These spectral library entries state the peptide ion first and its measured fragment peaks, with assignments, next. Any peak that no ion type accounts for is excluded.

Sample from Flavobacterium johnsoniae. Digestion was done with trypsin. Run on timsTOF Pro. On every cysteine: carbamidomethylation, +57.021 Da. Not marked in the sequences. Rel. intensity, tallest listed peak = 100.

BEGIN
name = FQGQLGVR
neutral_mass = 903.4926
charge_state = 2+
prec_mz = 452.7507
#m/e height Ion
276.136 4 b2
314.182 4 y3-NH3
331.208 6 y3
333.159 4 b3
555.325 5 y5-NH3
629.374 100 y6
740.405 18 y7-NH3
757.436 25 y7
END
Match confidence: 90%

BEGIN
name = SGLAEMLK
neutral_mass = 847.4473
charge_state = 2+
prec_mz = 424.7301
#m/e height Ion
242.152 95 GLA internal
314.170 80 LAE internal
332.126 68 AEM internal
374.174 87 EML internal
391.239 48 y3
445.214 25 LAEM internal
458.221 13 b5
502.279 53 y4-H2O
591.326 99 y5
704.407 85 y6
761.424 100 y7
END
Match confidence: 98%